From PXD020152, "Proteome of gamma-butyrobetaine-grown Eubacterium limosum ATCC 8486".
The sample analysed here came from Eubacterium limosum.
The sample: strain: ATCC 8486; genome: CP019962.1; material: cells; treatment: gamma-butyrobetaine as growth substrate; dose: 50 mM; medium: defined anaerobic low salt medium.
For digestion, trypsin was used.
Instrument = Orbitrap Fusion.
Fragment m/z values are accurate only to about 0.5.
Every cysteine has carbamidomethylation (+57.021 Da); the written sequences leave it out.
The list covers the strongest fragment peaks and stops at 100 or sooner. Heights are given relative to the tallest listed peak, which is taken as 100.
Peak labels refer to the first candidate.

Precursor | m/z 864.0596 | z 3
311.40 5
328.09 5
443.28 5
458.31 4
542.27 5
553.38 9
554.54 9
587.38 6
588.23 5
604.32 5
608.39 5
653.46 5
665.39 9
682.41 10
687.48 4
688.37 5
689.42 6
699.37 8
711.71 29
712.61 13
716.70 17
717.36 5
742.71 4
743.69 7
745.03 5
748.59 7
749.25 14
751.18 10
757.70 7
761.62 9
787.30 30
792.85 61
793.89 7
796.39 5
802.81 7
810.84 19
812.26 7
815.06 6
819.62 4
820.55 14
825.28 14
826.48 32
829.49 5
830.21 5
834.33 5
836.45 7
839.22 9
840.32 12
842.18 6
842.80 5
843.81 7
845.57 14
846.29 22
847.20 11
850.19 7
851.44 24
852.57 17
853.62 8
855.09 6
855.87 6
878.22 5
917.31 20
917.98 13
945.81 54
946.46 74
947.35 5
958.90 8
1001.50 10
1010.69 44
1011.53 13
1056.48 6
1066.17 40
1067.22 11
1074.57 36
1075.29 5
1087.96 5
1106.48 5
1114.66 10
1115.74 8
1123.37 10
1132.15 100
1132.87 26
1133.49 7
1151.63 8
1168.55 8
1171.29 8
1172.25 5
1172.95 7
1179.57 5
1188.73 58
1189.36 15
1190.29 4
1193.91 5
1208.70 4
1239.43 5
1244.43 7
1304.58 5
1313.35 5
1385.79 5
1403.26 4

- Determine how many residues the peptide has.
  24 residues.

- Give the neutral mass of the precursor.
  2589.157 Da, i.e. (m/z − 1.00728) × 3.

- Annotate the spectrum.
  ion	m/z
y6	608.39
y10	1106.48
y13^2 +TQS	711.71
y14^2 +V	761.62
y17^2 +NPT	917.31
y18^2 +G	945.81
y19^2 +E	1010.69
y20^2 +Q	1074.57
y20^3	716.70
y21^2 +D	1132.15
y22^2 +L	1188.73
y22^3	792.85
y23^3 +T	826.48
b3 +ITL	328.09
b4 +D	443.28
b11	1168.55
b13^2 +TQ	699.37
y16-H2O^2	851.44
y19-H2O^2	1001.50
b5-H2O	553.38
b6-H2O	682.41

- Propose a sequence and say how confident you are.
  {"ITLDQEGNPTVTQSDMDHGSSETK": "99%"}

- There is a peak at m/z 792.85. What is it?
  Ion: y22^3. m/z: 792.85. Corresponds to the last 22 residues (LDQEGNPTVTQSDMDHGSSETK), charge 3+.